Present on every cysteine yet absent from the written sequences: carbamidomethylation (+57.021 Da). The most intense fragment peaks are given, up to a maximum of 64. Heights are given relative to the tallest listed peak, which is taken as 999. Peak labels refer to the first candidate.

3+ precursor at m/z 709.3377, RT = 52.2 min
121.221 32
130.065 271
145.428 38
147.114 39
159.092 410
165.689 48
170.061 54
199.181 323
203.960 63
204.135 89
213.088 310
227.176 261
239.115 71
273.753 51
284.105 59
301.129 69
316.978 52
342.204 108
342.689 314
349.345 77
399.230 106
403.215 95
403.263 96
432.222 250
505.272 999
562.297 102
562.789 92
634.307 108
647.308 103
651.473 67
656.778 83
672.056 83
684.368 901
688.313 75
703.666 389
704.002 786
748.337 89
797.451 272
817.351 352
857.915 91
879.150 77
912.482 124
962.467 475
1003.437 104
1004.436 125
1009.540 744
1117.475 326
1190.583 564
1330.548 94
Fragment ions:
147.114 y1
684.368 y6
342.689 y6++
797.451 y7
399.230 y7++
912.482 y8
1009.540 y9
505.272 y9++
562.297 y10++
857.915 y14++
688.313 b5
817.351 b6
1003.437 b7
1117.475 b8
703.666 prec-NH3+++
213.088 internal PD
239.115 internal HT
301.129 internal WN
159.092 Imm-W
704.002 prec-NH3+++ iso1
1004.436 b7 iso1
Possible identities: {"WPQFEEWNPDLPHTTTK": 0.99}
Elemental formula: C99H136N24O29 | Precursor error: +0.4 ppm | Matched intensity: 64% | Organism: Homo sapiens | Observed mass: 2124.991 Da | Order not fixed by the main ion series: W1-Q3, F4-E5, P12-T16

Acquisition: Sample: Homo sapiens. How were the ions fragmented? By HCD.